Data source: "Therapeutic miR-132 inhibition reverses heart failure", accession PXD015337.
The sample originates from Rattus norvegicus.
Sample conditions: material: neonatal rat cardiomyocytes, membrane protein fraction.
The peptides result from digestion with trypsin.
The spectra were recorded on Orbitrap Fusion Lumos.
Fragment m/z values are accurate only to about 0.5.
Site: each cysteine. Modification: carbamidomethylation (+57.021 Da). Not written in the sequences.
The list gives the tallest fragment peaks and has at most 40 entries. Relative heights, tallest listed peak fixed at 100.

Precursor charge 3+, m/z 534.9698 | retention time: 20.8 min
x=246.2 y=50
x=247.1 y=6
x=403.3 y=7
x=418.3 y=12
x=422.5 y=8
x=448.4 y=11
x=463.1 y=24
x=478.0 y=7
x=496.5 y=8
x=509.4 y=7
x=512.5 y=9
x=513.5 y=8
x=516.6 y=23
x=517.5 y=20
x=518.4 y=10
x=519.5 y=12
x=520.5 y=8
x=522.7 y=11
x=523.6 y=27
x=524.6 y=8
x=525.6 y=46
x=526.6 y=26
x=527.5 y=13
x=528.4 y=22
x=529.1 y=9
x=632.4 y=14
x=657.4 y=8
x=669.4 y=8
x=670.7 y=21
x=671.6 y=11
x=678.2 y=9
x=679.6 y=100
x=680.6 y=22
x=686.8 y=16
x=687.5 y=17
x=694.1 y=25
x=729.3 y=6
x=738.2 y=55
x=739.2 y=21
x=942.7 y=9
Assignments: 246.2 is y(2) +AR; 418.3 is y(4) +GD; 632.4 is y(6) +TI; 738.2 is y(13)(2+); 422.5 is b(7)(2+); 679.6 is b(12)(2+)
Rank 1: KNYKPVLQTIGDAR (90%)
Chemical formula: C71H119N21O21; Calculated mass: 1601.8889 Da; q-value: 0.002; Measured neutral mass: 1601.888 Da